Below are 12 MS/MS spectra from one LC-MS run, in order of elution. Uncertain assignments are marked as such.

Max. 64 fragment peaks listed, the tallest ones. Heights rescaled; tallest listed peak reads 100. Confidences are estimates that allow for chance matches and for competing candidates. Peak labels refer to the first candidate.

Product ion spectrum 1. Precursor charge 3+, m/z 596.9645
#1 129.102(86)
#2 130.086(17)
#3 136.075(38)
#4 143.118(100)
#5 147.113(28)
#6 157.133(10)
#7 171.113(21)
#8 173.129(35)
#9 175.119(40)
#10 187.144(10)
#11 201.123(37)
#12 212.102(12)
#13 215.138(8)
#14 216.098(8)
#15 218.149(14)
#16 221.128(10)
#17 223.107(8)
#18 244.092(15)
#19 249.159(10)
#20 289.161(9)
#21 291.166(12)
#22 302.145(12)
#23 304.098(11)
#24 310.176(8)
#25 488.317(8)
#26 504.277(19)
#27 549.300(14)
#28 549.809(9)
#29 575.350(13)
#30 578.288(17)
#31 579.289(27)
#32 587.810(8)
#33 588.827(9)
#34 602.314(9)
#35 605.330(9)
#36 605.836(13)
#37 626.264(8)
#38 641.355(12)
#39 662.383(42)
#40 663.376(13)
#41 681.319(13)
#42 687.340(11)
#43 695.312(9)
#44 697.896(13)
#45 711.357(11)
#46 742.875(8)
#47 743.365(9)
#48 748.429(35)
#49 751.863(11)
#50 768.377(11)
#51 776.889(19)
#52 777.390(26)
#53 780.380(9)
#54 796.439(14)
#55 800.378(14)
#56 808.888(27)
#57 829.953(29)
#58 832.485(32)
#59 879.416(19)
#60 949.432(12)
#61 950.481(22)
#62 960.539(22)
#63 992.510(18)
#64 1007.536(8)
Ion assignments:
175.119  y1 +R
488.317  y4 +SLI
575.350  y5 +S
662.383  y6 +S
832.485  y8 +GL
960.539  y9 +Q
549.300  y10++ +H
687.340  y12++ +M[Oxidation]E
751.863  y13++ +E
808.888  y14++ +N
171.113  b2 +GL
742.875  y13-H2O++
743.365  y13-NH3++
776.889  y14-CH4SO++
800.378  y14-NH3++
143.118  a2
777.390  y14-CH4SO++ M+1
Ranked matches:
#1 GLNEM[Oxidation]EHQGLSSSLIR selected as M+2 | very high

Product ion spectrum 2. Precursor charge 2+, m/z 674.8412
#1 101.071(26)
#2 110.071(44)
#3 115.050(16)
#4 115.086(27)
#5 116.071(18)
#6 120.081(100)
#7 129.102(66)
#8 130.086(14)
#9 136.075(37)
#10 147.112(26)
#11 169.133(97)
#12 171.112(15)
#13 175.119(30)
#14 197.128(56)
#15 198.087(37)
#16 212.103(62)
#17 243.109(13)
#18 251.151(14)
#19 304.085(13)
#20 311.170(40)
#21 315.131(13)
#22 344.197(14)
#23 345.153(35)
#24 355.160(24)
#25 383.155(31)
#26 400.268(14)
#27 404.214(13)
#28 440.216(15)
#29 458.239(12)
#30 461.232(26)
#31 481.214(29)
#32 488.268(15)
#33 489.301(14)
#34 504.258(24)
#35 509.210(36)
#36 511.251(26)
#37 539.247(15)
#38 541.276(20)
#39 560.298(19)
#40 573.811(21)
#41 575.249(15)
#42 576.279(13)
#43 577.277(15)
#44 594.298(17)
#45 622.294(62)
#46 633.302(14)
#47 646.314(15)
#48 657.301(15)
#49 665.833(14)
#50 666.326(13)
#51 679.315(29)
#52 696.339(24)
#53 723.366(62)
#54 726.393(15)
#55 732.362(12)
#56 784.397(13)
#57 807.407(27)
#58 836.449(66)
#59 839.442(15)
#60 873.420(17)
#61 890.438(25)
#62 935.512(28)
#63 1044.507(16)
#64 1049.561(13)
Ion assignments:
147.112  y1 +K
404.214  y4 +GGE[Methyl]
461.232  y5 +G
560.298  y6 +V
723.366  y7 +Y
836.449  y8 +I
935.512  y9 +V
1049.561  y10 +N
573.811  y11++ +P
129.102  y1-H2O
130.086  y1-NH3
665.833  precursor-H2O++
666.326  precursor-NH3++
311.170  PNV internal
315.131  GGGE[Methyl] internal
136.075  Y immonium
Ranked matches:
#1 SDPNVIYVGGGE[Methyl]K | high

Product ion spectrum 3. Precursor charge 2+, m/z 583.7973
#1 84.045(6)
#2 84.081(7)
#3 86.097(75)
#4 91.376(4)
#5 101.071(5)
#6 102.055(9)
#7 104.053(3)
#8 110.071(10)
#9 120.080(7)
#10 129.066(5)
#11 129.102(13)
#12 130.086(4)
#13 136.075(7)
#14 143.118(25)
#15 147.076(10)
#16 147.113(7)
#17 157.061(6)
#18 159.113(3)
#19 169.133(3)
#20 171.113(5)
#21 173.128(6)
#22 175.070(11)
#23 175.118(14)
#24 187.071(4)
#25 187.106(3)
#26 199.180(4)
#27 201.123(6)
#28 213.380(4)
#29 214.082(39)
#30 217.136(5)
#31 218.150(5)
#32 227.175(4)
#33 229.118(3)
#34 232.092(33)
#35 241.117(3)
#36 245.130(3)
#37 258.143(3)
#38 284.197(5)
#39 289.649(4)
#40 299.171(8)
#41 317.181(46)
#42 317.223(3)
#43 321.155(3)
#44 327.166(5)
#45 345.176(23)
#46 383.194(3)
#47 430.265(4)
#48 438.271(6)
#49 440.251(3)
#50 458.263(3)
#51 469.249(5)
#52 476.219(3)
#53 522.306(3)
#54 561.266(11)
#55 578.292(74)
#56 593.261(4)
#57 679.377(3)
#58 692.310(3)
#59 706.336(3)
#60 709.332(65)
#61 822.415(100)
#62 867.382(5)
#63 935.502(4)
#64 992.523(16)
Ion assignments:
175.118  y1 +R
578.292  y4 +PE[Methyl]Y
709.332  y5 +M
822.415  y6 +I
935.502  y7 +I
992.523  y8 +G
175.070  b2 +SS
232.092  b3 +G
345.176  b4 +I
458.263  b5 +I
321.155  y2-NH3
561.266  y4-NH3
692.310  y5-NH3
157.061  b2-H2O
214.082  b3-H2O
327.166  b4-H2O
440.251  b5-H2O
147.076  a2
317.181  a4
430.265  a5
143.118  GI-CO internal
171.113  GI internal
199.180  II-CO internal
217.136  IM-CO internal
227.175  II internal
241.117  PE[Methyl] internal
245.130  IM internal
258.143  SGI internal
284.197  GII internal
86.097  L/I immonium
104.053  M immonium
136.075  Y immonium
Ranked matches:
#1 SSGIIMPE[Methyl]YR | high

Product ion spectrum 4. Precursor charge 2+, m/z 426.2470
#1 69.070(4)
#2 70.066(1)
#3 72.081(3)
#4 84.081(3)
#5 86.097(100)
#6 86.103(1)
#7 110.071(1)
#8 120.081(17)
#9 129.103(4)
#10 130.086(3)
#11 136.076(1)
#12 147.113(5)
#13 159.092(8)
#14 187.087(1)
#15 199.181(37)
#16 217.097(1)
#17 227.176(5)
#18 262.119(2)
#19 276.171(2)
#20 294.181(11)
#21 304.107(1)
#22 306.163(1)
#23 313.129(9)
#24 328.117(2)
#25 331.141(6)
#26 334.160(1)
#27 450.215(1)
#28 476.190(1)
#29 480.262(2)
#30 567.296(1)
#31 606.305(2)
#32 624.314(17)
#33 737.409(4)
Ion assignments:
147.113  y1 +K
294.181  y2 +F
480.262  y3 +W
567.296  y4 +S
624.314  y5 +G
227.176  b2 +II
129.103  y1-H2O
130.086  y1-NH3
276.171  y2-H2O
606.305  y5-H2O
199.181  a2
313.129  GSW-H2O internal
331.141  GSW internal
84.081  K-NH3 immonium
86.097  L/I immonium
120.081  F immonium
159.092  W immonium
Ranked matches:
#1 IIGSWFK selected as M+1 | very high

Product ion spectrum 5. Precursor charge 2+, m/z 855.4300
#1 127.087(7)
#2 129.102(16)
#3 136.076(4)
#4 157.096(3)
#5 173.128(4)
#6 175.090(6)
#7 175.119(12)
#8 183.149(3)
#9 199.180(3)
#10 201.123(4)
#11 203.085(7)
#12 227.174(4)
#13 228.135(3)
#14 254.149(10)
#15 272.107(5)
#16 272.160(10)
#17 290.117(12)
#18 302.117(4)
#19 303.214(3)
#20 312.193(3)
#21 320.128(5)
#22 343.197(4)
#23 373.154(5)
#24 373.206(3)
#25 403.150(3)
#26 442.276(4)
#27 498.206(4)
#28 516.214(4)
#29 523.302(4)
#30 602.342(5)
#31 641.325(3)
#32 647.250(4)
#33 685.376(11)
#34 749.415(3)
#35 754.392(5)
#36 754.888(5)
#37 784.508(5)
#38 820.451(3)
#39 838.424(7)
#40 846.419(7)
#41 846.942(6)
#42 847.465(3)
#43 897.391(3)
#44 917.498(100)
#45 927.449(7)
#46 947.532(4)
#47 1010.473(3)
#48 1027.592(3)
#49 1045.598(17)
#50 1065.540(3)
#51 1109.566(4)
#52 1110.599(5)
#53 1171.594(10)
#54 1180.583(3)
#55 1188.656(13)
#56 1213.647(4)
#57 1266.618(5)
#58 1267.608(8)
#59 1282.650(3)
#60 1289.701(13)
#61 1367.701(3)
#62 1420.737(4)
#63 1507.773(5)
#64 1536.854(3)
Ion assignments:
175.119  y1 +R
602.342  y4 +WQL
749.415  y5 +F
820.451  y6 +A
917.498  y7 +P
1045.598  y8 +K
523.302  y8++
1188.656  y9 +E[Methyl]
1289.701  y10 +T
1420.737  y11 +M
1507.773  y12 +S
754.392  y12++
203.085  b2 +AM
290.117  b3 +S
272.107  b3-H2O
403.150  b4-H2O
647.250  b6-H2O
175.090  a2
846.419  precursor-H2O++
254.149  E[Methyl]K-H2O internal
272.160  E[Methyl]K internal
302.117  SMT-H2O internal
320.128  SMT internal
373.206  TE[Methyl]K internal
754.888  y12++ M+1
Ranked matches:
#1 AMSMTE[Methyl]KPAFWQLR | high

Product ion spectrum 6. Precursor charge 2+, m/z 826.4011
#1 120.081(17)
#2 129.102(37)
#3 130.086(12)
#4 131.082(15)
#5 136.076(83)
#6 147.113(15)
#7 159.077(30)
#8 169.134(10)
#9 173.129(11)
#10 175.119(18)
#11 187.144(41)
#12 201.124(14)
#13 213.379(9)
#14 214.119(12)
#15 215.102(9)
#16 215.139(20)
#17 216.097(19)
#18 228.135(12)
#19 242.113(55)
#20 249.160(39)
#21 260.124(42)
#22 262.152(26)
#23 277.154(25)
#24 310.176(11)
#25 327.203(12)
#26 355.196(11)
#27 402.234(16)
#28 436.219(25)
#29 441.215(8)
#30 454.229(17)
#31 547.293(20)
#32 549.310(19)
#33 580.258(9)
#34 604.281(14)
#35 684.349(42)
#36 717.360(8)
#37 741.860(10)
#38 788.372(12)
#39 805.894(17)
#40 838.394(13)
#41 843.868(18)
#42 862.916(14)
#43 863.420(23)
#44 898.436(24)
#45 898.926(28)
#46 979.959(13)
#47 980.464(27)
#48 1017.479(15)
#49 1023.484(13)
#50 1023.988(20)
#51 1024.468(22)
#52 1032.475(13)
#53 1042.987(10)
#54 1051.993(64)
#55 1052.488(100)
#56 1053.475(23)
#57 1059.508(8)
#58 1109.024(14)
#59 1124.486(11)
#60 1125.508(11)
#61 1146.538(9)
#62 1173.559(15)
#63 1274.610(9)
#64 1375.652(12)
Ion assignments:
147.113  y1 +K
310.176  y2 +Y
441.215  y3 +M
604.281  y4 +Y
717.360  y5 +L
1017.479  y8 +N[Deamidated]NA
1173.559  y10 +GV
1274.610  y11 +T
1375.652  y12 +T
277.154  b2 +LY
129.102  y1-H2O
130.086  y1-NH3
249.160  a2
136.076  Y immonium
Ranked matches:
#1 LYTTGVN[Deamidated]NALYMYK | low
#2 LYTTGVNN[Deamidated]ALYMYK | low

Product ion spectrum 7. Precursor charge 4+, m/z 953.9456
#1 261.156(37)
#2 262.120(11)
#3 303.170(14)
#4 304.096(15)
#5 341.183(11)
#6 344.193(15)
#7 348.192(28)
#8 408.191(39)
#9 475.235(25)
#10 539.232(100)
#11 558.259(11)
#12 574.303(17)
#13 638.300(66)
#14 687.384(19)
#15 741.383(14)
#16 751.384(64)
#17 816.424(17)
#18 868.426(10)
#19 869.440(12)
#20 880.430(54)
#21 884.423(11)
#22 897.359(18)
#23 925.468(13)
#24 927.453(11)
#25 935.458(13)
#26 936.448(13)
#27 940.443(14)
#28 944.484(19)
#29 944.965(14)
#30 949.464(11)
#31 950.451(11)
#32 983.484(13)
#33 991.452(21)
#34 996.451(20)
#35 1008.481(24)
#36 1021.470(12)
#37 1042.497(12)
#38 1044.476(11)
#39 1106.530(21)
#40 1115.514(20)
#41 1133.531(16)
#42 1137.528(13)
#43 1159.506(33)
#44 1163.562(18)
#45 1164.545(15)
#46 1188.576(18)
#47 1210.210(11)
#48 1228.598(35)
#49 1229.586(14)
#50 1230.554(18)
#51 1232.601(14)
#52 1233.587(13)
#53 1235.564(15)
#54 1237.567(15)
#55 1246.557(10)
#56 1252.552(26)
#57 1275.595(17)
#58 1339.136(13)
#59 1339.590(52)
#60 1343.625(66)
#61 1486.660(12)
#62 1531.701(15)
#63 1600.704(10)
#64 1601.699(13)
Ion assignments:
261.156  y3 +GGK
408.191  y4 +M[Oxidation]
539.232  y5 +M
638.300  y6 +V
751.384  y7 +L
880.430  y8 +E
1008.481  y9 +Q
1137.528  y10 +E
1252.552  y11 +D
1339.590  y12 +S
1486.660  y13 +F
1600.704  y14 +N
348.192  b3 +IAY
1115.514  b10
558.259  b10++
1228.598  b11 +I
1343.625  b12 +D
949.464  b17++
1042.497  b18++ +W
1106.530  b19++ +Q
1163.562  b20++ +N
344.193  y4-CH4SO
475.235  y5-CH4SO
574.303  y6-CH4SO
687.384  y7-CH4SO
816.424  y8-CH4SO
944.484  y9-CH4SO
991.452  y9-NH3
1275.595  y12-CH4SO
884.423  b16-NH3++
262.120  NF internal
341.183  PDK internal
1601.699  y14 M+1
Ranked matches:
#1 IAYVDQSHSNIDPDKTIWQNFSDEQELVMM[Oxidation]GGK selected as M+1 | moderate
#2 IAYVDQSHSNIDPDKTIWQN[Deamidated]FSDEQELVMM[Oxidation]GGK | very low

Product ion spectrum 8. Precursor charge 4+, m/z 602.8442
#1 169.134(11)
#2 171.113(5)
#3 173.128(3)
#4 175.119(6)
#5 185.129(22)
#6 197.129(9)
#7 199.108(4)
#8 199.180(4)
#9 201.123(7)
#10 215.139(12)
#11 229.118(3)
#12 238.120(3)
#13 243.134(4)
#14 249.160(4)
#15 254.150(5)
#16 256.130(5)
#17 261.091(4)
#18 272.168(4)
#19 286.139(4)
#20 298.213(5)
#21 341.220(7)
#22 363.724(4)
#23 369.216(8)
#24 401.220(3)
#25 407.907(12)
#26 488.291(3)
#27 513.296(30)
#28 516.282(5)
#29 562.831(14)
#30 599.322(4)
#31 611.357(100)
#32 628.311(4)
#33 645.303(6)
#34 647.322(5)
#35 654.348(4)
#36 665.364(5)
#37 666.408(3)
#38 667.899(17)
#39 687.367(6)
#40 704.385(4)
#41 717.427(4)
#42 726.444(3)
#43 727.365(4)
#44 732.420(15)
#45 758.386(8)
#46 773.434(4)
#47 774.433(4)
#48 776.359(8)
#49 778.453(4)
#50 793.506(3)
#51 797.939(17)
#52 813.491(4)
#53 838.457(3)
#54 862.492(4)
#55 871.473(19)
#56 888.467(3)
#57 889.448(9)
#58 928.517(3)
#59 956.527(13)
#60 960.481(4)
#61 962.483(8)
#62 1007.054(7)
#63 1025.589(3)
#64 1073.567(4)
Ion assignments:
175.119  y1 +R
272.168  y2 +P
726.444  y6
363.724  y6++
1025.589  y9 +GIE
513.296  y9++
562.831  y10++ +V
611.357  y11++ +P
407.907  y11+++
667.899  y12++ +L
732.420  y13++ +E
797.939  y14++ +M
871.473  y15++ +F
956.527  y17++ +GL
1007.054  y18++ +T
185.129  b2 +AI
298.213  b3 +I
813.491  b8
1073.567  b10 +ME
838.457  y7-NH3
169.134  PV-CO internal
171.113  GL internal
197.129  PV internal
199.108  PT internal
215.139  EL-CO internal
238.120  PTG-H2O internal
243.134  EL internal
254.150  PVG internal
256.130  PTG internal
261.091  ME internal
369.216  IPTG internal
516.282  PTGLF internal
647.322  PTGLFM internal
Ranked matches:
#1 AIIPTGLFMELPVGIEAQVRPR selected as M+1 | very high

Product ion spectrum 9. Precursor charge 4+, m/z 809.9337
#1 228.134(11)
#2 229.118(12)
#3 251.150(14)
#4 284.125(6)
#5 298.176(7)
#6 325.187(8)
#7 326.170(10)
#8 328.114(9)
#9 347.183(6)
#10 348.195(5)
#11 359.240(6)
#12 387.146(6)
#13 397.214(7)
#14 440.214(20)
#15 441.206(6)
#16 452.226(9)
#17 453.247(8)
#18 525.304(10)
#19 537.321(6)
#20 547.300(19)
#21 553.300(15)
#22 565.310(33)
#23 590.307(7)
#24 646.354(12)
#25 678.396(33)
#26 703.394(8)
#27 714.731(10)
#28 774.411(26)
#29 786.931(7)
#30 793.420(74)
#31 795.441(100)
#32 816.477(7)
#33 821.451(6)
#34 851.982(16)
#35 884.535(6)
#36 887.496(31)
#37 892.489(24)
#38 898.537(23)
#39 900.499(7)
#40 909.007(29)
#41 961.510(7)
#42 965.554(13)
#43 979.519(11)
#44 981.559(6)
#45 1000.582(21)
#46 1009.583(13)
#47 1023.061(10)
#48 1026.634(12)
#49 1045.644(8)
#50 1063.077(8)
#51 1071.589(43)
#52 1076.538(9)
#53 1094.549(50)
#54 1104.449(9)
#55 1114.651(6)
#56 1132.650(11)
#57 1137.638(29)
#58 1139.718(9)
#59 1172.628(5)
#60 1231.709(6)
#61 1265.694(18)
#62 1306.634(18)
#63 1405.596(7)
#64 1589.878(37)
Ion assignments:
359.240  y3 +AIR
646.354  y6 +SAE
774.411  y7 +Q
887.496  y8 +I
1000.582  y9 +L
1137.638  y10 +H
1265.694  y11 +Q
1589.878  y14 +PNI
795.441  y14++
851.982  y15++ +L
909.007  y16++ +N
965.554  y17++ +I
1023.061  y18++ +D
1071.589  y19++ +P
714.731  y19+++
1172.628  y21++ +SD
251.150  b2 +HL
452.226  b4 +NS
565.310  b5 +L
678.396  b6 +I
793.420  b7 +D
397.214  b7++
892.489  b8 +V
979.519  b9 +S
1094.549  b10 +D
1306.634  b12 +PD
786.931  y14-NH3++
900.499  y16-NH3++
1063.077  y19-NH3++
347.183  b3-H2O
547.300  b5-H2O
961.510  b9-H2O
1076.538  b10-H2O
228.134  LN internal
229.118  ID internal
325.187  NLP internal
326.170  PDI internal
328.114  DPD internal
440.214  PDIN internal
453.247  PNIQ internal
553.300  PDINL internal
590.307  PNIQH internal
703.394  PNIQHL internal
Ranked matches:
#1 HLNSLIDVSDPDINLPNIQHLIQSAEAIR selected as M+1 | very high

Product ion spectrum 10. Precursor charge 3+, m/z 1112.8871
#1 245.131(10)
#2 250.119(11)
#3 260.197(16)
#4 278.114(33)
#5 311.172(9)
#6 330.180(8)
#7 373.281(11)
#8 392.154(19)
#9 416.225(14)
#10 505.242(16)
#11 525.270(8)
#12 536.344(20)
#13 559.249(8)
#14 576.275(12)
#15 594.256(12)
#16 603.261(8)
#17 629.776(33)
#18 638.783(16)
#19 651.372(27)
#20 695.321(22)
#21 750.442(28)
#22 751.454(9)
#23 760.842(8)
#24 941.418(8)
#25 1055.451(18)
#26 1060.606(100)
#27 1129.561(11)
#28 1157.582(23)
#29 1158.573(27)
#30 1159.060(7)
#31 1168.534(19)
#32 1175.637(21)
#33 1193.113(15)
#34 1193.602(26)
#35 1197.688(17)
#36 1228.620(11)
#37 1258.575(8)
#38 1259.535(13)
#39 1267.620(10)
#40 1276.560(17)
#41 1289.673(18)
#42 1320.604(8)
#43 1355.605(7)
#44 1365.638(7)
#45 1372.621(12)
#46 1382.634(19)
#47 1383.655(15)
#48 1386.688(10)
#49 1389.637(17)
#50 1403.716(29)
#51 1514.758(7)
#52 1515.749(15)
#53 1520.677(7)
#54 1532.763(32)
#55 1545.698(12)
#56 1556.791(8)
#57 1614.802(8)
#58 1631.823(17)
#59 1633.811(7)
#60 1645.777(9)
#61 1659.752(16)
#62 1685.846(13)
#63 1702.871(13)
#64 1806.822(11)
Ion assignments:
260.197  y2 +LK
373.281  y3 +L
536.344  y4 +Y
651.372  y5 +D
750.442  y6 +V
1060.606  y9 +PNV
1175.637  y10 +N[Deamidated]
1289.673  y11 +N
1403.716  y12 +N
1532.763  y13 +E
1631.823  y14 +V
1702.871  y15 +A
278.114  b2 +NY
392.154  b3 +N
505.242  b4 +L
576.275  b5 +A
1276.560  b12
1389.637  b13 +L
1520.677  b14 +M
1386.688  y12-NH3
1514.758  y13-H2O
1515.749  y13-NH3
1614.802  y14-NH3
1685.846  y15-NH3
559.249  b5-NH3
1259.535  b12-NH3
1372.621  b13-NH3
250.119  a2
245.131  LM internal
311.172  PNV internal
525.270  PNVVD internal
Ranked matches:
#1 NYNLANNDGQTALMLAVENNN[Deamidated]PNVVDYLLK selected as M+1 | high

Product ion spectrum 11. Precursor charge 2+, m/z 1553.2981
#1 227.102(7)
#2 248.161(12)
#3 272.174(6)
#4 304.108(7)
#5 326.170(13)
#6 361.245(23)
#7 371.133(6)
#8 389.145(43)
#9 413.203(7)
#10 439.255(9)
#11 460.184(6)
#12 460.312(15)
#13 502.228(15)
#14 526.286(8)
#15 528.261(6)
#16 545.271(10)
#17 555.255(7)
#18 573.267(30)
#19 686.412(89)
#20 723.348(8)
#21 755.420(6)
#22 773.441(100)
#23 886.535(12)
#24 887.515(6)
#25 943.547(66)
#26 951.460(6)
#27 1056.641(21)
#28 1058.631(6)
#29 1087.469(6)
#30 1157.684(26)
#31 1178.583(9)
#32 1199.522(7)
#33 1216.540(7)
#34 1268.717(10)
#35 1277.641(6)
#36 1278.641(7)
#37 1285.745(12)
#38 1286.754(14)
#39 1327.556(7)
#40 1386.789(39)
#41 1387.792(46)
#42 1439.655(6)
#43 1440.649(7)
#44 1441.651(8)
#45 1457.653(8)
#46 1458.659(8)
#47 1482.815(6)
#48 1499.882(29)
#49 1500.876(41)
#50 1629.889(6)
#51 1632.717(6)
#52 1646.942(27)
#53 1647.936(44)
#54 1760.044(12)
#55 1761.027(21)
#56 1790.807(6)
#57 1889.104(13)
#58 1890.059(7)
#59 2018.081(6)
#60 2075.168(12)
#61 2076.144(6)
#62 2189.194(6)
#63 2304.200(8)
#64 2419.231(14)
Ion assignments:
248.161  y2 +TK
361.245  y3 +L
460.312  y4 +V
686.412  y6 +PE
773.441  y7 +S
886.535  y8 +L
943.547  y9 +G
1056.641  y10 +L
1157.684  y11 +T
1285.745  y12 +Q
1386.789  y13 +T
1499.882  y14 +L
1646.942  y15 +F
1760.044  y16 +L
389.145  b3 +SDW
502.228  b4 +I
573.267  b5 +A
1087.469  b10
1457.653  b13 +EQL
755.420  y7-H2O
1268.717  y12-NH3
1629.889  y15-NH3
371.133  b3-H2O
555.255  b5-H2O
1327.556  b12-NH3
1439.655  b13-H2O
1440.649  b13-NH3
545.271  a5
227.102  PE internal
326.170  PEV internal
413.203  SPEV internal
439.255  PEVL internal
1286.754  y12 M+1
1387.792  y13 M+1
1441.651  b13-NH3 M+1
1458.659  b13 M+1
1500.876  y14 M+1
1647.936  y15 M+1
Ranked matches:
#1 SDWIALDDNGEQLFLTQTLGLSPEVLTK selected as M+2 | low
#2 SDWIALDDN[Deamidated]GEQLFLTQTLGLSPEVLTK selected as M+1 | very low
#3 SDWIALDDNGEQ[Deamidated]LFLTQTLGLSPEVLTK selected as M+1 | very low
#4 SDWIALDDNGEQLFLTQ[Deamidated]TLGLSPEVLTK selected as M+1 | very low

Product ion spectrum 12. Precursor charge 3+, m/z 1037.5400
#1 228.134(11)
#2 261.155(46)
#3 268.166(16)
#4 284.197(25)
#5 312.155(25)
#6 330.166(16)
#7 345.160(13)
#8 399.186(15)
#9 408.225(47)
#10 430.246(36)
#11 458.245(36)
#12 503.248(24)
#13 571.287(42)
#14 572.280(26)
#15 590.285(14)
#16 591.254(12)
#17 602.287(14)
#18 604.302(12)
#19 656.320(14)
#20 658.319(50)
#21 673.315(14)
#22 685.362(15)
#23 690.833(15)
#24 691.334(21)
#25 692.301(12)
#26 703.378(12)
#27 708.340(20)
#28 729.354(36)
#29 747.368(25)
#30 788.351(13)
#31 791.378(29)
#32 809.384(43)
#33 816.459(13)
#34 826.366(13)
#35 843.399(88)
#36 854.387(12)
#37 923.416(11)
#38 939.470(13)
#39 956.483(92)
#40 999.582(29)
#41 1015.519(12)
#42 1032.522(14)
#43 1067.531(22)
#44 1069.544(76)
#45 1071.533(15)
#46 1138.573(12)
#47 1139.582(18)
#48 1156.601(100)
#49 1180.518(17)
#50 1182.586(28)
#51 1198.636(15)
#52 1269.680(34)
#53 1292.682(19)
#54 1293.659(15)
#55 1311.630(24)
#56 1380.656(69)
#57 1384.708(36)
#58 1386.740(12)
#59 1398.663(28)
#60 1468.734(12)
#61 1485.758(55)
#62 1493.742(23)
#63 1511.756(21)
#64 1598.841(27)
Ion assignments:
261.155  y2 +NK
408.225  y3 +F
571.287  y4 +Y
658.319  y5 +S
729.354  y6 +A
843.399  y7 +N
956.483  y8 +L
1156.601  y10 +SL
1269.680  y11 +I
1384.708  y12 +D
1485.758  y13 +T
1598.841  y14 +I
458.245  b5
708.340  b7 +SY
809.384  b8 +T
1182.586  b11 +PYL
1311.630  b12 +E
1398.663  b13 +S
1511.756  b14 +I
826.366  y7-NH3
1139.582  y10-NH3
1468.734  y13-NH3
791.378  b8-H2O
1380.656  b13-H2O
1493.742  b14-H2O
430.246  a5
228.134  LN internal
312.155  LES-H2O internal
330.166  LES internal
503.248  PYLE internal
590.285  PYLES internal
Ranked matches:
#1 MGIGVSYTPYLESIITDISLLNASYFNK selected as M+1 | very high

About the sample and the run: The sample material stems from Maribacter sp. MAR_2009_72. Sample details: strain: MAR_2009_72 (DSM 29384); material: cells; medium: HaHa_100V with 0.3 g/L casamino acids; treatment: galactose; dose: 2 g/L; time: harvest at OD600 0.25. Proteolysis: trypsin. For these measurements the instrument was Q Exactive HF and fragmentation was done by HCD.